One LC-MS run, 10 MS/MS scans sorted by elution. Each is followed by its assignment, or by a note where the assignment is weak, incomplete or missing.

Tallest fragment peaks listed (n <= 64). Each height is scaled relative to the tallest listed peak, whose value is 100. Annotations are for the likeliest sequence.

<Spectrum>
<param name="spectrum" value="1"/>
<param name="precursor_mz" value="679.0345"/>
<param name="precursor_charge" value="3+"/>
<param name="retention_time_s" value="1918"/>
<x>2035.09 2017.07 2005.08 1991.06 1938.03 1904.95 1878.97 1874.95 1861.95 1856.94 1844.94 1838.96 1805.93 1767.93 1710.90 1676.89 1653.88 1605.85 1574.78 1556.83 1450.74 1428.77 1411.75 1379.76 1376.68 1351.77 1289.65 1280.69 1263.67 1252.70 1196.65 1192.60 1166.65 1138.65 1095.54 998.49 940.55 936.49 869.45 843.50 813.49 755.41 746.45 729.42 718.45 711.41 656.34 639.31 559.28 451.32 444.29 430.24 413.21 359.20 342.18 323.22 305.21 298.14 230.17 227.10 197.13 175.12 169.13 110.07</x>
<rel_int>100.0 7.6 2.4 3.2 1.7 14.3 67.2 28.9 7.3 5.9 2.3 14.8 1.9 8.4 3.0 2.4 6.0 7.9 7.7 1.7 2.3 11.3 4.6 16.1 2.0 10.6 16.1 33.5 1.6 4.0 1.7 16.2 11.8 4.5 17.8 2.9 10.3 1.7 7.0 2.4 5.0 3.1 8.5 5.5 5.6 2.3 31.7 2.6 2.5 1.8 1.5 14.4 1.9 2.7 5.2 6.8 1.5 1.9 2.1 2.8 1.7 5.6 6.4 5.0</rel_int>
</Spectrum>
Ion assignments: 175.12 (y1); 359.20 (y3); 430.24 (y4); 559.28 (y5); 656.34 (y6); 755.41 (y7); 869.45 (y8); 998.49 (y9); 1095.54 (y10); 1192.60 (y11); 1289.65 (y12); 1376.68 (y13); 1574.78 (y15); 746.45 (b4); 843.50 (b5); 940.55 (b6); 1166.65 (b8); 1280.69 (b9); 1379.76 (b10); 1605.85 (b12); 1676.89 (b13); 342.18 (y3-NH3); 413.21 (y4-NH3); 639.31 (y6-NH3); 729.42 (b4-NH3); 1263.67 (b9-NH3); 718.45 (a4); 1138.65 (a8); 1252.70 (a9); 1351.77 (a10); 2035.09 (precursor); 298.14 (int PEA); 305.21 (cleaved tag)
Ranked matches:
* [TMTpro]-RPTSPPPENVPEAPSR | 99%
Protein match: exodeoxyribonuclease III (Trex1, F7F432)

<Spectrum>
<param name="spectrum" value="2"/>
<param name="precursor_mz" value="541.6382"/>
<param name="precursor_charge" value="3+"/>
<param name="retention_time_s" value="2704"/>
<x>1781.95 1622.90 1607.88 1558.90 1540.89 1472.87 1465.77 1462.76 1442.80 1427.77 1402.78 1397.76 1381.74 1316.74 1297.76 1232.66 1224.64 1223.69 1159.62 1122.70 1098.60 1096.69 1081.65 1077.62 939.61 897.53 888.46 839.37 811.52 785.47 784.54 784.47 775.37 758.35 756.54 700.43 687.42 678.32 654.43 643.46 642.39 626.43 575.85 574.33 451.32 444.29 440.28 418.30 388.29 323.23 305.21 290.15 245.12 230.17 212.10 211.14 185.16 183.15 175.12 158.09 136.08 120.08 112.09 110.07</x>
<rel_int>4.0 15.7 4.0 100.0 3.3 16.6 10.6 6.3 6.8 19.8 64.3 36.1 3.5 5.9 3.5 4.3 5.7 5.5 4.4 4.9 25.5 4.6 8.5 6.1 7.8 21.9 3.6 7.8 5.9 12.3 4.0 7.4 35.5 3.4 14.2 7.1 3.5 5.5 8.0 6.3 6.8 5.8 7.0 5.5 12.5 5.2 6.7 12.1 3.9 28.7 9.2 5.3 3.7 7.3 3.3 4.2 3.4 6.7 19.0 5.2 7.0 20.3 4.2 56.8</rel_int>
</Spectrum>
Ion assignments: 175.12 (y1); 839.37 (y7); 784.54 (b4); 158.09 (y1-NH3); 245.12 (y2-NH3); 678.32 (y6-CH4SO); 775.37 (y7-CH4SO); 888.46 (y8-CH4SO); 1098.60 (y10-CH4SO); 654.43 (b3-NH3); 1297.76 (b9-CH4SO); 643.46 (a3); 756.54 (a4); 1622.90 (precursor); 112.09 (imm(R-NH3)); 120.08 (imm(F)); 305.21 (cleaved tag)
Ranked matches:
* [TMTpro]-RPIIPGM[Oxidation]EFSR | 60%

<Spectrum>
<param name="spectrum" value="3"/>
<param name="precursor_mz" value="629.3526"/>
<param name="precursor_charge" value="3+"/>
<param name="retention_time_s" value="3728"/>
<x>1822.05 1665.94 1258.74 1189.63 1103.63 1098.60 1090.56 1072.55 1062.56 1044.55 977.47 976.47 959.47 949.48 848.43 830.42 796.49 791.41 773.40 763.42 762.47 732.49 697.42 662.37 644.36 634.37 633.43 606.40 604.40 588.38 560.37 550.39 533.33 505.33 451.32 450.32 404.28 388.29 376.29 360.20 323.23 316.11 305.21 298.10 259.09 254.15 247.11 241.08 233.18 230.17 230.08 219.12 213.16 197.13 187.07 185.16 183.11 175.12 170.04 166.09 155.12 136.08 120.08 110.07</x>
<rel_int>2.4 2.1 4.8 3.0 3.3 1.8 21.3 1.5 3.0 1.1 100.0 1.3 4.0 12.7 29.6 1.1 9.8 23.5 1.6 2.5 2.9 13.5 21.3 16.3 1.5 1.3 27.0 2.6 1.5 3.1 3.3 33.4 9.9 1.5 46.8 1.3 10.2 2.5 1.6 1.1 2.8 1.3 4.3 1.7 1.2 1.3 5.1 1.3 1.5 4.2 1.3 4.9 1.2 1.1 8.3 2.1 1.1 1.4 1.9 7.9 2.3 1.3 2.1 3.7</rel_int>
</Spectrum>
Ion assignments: 451.32 (y1); 550.39 (y2); 697.42 (y3); 796.49 (y4); 404.28 (b1); 533.33 (b2); 662.37 (b3); 791.41 (b4); 848.43 (b5); 977.47 (b6); 1090.56 (b7); 1189.63 (b8); 633.43 (y3-CH4SO); 732.49 (y4-CH4SO); 644.36 (b3-H2O); 773.40 (b4-H2O); 830.42 (b5-H2O); 959.47 (b6-H2O); 1072.55 (b7-H2O); 376.29 (a1); 505.33 (a2); 634.37 (a3); 763.42 (a4); 949.48 (a6); 1062.56 (a7); 185.16 (int IV-CO); 187.07 (int EG); 213.16 (int IV); 219.12 (int VM[Oxidation]-CO); 241.08 (int EE-H2O); 247.11 (int VM[Oxidation]); 259.09 (int EE); 298.10 (int EEG-H2O); 316.11 (int EEG); 360.20 (int IVM[Oxidation]); 305.21 (cleaved tag)
Ranked matches:
* [TMTpro]-VEEEGEIVM[Oxidation]VK[TMTpro] | 99%
Protein match: Rap guanine nucleotide exchange factor 2 (Rapgef2, F1M386)

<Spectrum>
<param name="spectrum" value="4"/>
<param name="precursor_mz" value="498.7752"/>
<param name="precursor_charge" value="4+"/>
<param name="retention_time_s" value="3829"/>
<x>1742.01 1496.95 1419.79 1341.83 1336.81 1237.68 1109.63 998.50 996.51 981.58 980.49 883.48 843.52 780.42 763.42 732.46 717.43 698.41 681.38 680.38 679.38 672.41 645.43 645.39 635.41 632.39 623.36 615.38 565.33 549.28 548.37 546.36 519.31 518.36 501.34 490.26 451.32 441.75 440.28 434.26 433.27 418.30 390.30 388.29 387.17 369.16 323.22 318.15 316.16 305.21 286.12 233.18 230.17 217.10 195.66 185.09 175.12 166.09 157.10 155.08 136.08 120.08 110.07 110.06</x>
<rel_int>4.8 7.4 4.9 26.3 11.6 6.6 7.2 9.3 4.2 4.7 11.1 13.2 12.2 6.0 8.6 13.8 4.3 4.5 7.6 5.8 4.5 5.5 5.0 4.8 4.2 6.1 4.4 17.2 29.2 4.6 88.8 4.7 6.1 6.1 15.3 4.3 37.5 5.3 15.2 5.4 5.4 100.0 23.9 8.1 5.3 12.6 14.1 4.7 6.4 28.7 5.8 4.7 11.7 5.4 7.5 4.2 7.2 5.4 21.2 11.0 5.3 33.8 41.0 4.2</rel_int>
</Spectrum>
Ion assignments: 451.32 (y1); 548.37 (y2); 635.41 (y3); 732.46 (y4); 418.30 (b1); 565.33 (b2); 679.38 (b3); 780.42 (b4); 501.34 (b2-CH4SO); 615.38 (b3-CH4SO); 996.51 (b6-H2O); 390.30 (a1); 157.10 (int PS-CO); 185.09 (int PS); 120.08 (imm(F)); 305.21 (cleaved tag)
Ranked matches:
* [TMTpro]-IM[Oxidation]NTFSVM[Oxidation]PSPK[TMTpro] | 99%

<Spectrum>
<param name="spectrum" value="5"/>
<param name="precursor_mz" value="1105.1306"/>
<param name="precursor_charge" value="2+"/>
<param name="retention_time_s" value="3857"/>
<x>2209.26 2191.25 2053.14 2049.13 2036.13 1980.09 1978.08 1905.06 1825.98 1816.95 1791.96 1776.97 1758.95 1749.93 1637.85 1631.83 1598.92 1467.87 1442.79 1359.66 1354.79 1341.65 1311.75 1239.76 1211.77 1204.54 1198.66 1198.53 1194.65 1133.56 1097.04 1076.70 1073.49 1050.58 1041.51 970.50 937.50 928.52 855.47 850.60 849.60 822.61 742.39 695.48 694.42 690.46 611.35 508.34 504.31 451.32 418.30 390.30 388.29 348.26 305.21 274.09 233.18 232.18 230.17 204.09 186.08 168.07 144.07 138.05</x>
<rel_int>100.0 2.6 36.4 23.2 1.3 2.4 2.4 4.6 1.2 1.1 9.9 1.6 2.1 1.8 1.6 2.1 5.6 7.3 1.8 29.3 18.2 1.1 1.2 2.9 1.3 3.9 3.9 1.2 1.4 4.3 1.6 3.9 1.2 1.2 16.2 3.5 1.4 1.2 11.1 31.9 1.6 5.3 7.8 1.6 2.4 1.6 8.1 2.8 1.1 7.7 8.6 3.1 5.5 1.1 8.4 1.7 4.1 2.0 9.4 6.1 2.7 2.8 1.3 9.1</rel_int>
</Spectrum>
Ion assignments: 451.32 (y1); 611.35 (y2); 742.39 (y3); 855.47 (y4); 970.50 (y5); 1133.56 (y6); 1359.66 (y8); 1791.96 (y9); 418.30 (b1); 850.60 (b2); 1076.70 (b4); 1239.76 (b5); 1354.79 (b6); 1467.87 (b7); 1598.92 (b8); 1758.95 (b9); 1341.65 (y8-H2O); 390.30 (a1); 822.61 (a2); 1211.77 (a5); 2209.26 (precursor); 305.21 (cleaved tag)
Ranked matches:
* [TMTpro]-LK[TMTpro]PEYDIMC[Carbamidomethyl]K[TMTpro] | 99%
Protein match: Obg-like ATPase 1 (Ola1, A0JPJ7)

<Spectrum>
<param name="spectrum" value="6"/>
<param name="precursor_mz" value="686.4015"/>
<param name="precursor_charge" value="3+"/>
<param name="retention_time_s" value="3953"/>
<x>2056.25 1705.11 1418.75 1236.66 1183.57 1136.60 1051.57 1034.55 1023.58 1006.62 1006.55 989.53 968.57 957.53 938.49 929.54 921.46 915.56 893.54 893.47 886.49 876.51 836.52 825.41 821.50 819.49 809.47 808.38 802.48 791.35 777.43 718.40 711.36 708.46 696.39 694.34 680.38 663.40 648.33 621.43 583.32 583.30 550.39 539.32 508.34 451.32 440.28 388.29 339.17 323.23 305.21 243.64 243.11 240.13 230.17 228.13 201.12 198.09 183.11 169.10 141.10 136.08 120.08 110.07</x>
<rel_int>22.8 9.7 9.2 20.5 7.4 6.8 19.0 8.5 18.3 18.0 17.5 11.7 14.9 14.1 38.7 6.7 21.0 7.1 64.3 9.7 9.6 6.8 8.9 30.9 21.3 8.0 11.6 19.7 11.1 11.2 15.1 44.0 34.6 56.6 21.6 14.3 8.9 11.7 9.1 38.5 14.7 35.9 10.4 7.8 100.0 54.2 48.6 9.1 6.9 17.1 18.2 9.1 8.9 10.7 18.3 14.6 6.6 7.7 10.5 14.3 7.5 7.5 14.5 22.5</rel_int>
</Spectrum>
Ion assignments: 451.32 (y1); 508.34 (y2); 621.43 (y3); 708.46 (y4); 836.52 (y5); 893.54 (y6); 1006.62 (y7); 938.49 (b5); 1051.57 (b6); 819.49 (y5-NH3); 876.51 (y6-NH3); 921.46 (b5-NH3); 1034.55 (b6-NH3); 1418.75 (b10-H2O); 1023.58 (a6); 136.08 (imm(Y)); 305.21 (cleaved tag)
Ranked matches:
* [TMTpro]-LNQYDLLGQSIGK[TMTpro] | 99%
Protein match: Gamma-aminobutyric acid receptor subunit alpha-2 (Gabra2, P23576)

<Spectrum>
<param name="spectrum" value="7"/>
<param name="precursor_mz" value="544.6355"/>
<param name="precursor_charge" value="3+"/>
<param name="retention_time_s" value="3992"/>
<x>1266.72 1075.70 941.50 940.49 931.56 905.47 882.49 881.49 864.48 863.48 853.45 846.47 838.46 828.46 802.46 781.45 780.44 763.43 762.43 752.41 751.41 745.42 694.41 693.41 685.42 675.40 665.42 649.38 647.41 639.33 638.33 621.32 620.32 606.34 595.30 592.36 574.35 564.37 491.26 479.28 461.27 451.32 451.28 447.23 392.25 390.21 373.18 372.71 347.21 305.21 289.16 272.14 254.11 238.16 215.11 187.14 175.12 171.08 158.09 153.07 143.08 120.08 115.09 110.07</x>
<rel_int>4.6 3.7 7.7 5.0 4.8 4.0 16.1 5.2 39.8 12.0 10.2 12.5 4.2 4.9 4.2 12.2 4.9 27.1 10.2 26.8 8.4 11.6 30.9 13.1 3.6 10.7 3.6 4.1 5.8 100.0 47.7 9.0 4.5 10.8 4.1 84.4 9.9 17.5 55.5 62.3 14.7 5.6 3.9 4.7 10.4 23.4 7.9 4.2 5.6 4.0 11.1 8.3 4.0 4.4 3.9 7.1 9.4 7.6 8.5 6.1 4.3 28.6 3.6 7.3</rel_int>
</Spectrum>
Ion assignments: 175.12 (y1); 289.16 (y3); 390.21 (y4); 491.26 (y5); 638.33 (y6); 751.41 (y7); 392.25 (b1); 479.28 (b2); 592.36 (b3); 693.41 (b4); 780.44 (b5); 881.49 (b6); 158.09 (y1-NH3); 215.11 (y2-NH3); 272.14 (y3-NH3); 373.18 (y4-NH3); 620.32 (y6-H2O); 461.27 (b2-H2O); 574.35 (b3-H2O); 675.40 (b4-H2O); 762.43 (b5-H2O); 863.48 (b6-H2O); 451.28 (a2); 564.37 (a3); 665.42 (a4); 120.08 (imm(F)); 305.21 (cleaved tag)
Ranked matches:
* [TMTpro]-SSLTSTIFTTGGR | 99%
Protein match: Tenascin-R (Tnr, Q05546)

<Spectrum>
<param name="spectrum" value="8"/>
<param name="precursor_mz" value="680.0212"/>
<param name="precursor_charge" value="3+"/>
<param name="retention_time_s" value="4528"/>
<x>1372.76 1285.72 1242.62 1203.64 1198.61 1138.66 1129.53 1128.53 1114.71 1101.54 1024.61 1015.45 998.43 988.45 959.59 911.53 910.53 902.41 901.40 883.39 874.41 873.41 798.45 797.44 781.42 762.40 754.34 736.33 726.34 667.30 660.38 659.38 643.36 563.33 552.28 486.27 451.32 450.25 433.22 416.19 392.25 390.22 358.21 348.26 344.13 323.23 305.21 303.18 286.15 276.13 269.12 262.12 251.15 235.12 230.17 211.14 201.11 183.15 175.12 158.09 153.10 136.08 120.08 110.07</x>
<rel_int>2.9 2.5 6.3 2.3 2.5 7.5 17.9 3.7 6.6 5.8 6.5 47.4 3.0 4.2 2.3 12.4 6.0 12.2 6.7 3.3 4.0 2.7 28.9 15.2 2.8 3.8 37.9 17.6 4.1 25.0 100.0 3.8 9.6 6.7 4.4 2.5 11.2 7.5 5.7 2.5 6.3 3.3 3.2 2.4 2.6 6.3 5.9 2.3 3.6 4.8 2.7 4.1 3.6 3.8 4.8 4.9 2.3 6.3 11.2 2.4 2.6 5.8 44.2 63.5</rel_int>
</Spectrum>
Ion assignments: 175.12 (y1); 303.18 (y2); 450.25 (y3); 563.33 (y4); 660.38 (y5); 797.44 (y6); 910.53 (y7); 392.25 (b1); 552.28 (b2); 667.30 (b3); 754.34 (b4); 901.40 (b5); 1015.45 (b6); 1128.53 (b7); 158.09 (y1-NH3); 286.15 (y2-NH3); 433.22 (y3-NH3); 643.36 (y5-NH3); 736.33 (b4-H2O); 883.39 (b5-H2O); 726.34 (a4); 873.41 (a5); 183.15 (int PI-CO); 211.14 (int PI); 235.12 (int HP); 251.15 (int LH); 262.12 (int FN); 276.13 (int FQ); 358.21 (int PIF); 486.27 (int PIFQ); 110.07 (imm(H)); 120.08 (imm(F)); 305.21 (cleaved tag)
Ranked matches:
* [TMTpro]-SC[Carbamidomethyl]DSFNLLHPIFQR | 99%
Protein match: Similar to CG31653-PA, isoform CRA_a (Bltp3b, A6IFS5)

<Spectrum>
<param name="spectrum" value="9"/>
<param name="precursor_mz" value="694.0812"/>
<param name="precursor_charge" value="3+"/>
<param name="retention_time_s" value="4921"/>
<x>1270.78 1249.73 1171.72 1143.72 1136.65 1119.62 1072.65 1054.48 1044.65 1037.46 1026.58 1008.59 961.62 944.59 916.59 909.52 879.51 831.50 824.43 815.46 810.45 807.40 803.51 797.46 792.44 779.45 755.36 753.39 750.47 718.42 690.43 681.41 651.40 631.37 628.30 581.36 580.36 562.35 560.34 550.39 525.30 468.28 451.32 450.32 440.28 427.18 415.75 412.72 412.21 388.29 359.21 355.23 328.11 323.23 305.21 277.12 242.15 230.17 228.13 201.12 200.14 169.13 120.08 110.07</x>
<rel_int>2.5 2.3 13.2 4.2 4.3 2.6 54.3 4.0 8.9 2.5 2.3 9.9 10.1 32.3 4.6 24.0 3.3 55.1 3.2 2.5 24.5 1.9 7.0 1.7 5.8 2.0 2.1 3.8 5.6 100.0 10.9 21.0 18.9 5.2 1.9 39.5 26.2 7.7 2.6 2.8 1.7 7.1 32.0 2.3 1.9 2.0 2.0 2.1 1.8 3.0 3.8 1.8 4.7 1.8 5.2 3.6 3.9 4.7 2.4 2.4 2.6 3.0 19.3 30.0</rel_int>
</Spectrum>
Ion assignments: 451.32 (y1); 580.36 (y2); 681.41 (y3); 810.45 (y4); 909.52 (y5); 1008.59 (y6); 1136.65 (y7); 1249.73 (y8); 468.28 (b1); 581.36 (b2); 718.42 (b3); 831.50 (b4); 944.59 (b5); 1072.65 (b6); 1171.72 (b7); 1270.78 (b8); 815.46 (b11^2); 562.35 (y2-H2O); 792.44 (y4-H2O); 1119.62 (y7-NH3); 440.28 (a1); 690.43 (a3); 803.51 (a4); 916.59 (a5); 1044.65 (a6); 1143.72 (a7); 200.14 (int QV-CO); 228.13 (int QV); 242.15 (int LQ); 355.23 (int LLQ); 110.07 (imm(H)); 305.21 (cleaved tag)
Ranked matches:
* [TMTpro]-YLHLLQVVETEK[TMTpro] | 99%
Protein match: Ras-specific guanine nucleotide-releasing factor 1 (Rasgrf1, P28818)

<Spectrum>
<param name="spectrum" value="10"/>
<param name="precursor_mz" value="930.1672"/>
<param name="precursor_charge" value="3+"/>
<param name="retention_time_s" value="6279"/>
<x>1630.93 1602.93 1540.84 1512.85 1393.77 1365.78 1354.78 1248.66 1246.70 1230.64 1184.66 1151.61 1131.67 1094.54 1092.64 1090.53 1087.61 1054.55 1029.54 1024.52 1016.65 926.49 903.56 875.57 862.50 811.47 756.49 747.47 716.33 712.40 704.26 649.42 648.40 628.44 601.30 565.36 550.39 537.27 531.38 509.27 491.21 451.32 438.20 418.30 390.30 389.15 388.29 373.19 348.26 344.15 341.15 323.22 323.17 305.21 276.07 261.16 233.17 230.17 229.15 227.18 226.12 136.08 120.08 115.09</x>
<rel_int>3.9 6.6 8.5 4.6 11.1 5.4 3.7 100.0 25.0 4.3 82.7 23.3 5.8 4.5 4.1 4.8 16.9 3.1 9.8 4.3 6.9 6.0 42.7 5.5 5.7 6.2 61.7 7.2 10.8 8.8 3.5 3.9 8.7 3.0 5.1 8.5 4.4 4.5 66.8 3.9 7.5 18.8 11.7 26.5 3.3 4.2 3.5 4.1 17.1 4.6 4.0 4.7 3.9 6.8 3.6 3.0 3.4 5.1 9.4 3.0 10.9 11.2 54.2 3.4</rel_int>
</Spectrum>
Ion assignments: 451.32 (y1); 565.36 (y2); 712.40 (y3); 811.47 (y4); 926.49 (y5); 1054.55 (y6); 1151.61 (y7); 1248.66 (y8); 418.30 (b1); 531.38 (b2); 628.44 (b3); 756.49 (b4); 903.56 (b5); 1016.65 (b6); 1131.67 (b7); 1246.70 (b8); 1393.77 (b9); 1540.84 (b10); 648.40 (y3-CH4SO); 747.47 (y4-CH4SO); 862.50 (y5-CH4SO); 1087.61 (y7-CH4SO); 1184.66 (y8-CH4SO); 1230.64 (y8-H2O); 390.30 (a1); 875.57 (a5); 1365.78 (a9); 1512.85 (a10); 226.12 (int PQ); 233.17 (int FL-CO); 261.16 (int FL); 323.17 (int PPQ); 341.15 (int PQD); 344.15 (int LDD); 373.19 (int PQF); 438.20 (int PPQD); 491.21 (int FLDD); 537.27 (int PPQDV); 601.30 (int PQFLD); 716.33 (int PQFLDD); 120.08 (imm(F)); 305.21 (cleaved tag)
Ranked matches:
* [TMTpro]-ILPQFLDDFFPPQDVM[Oxidation]NK[TMTpro] | 99%
Protein match: Huntingtin (Htt, P51111)

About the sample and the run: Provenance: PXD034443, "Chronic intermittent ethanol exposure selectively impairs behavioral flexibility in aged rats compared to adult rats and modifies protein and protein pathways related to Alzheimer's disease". Sample source (organism): Rattus norvegicus. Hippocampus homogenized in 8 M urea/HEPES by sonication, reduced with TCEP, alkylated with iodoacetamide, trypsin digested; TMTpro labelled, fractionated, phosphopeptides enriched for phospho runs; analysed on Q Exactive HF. Digest: trypsin. The instrument in this experiment was Q Exactive HF.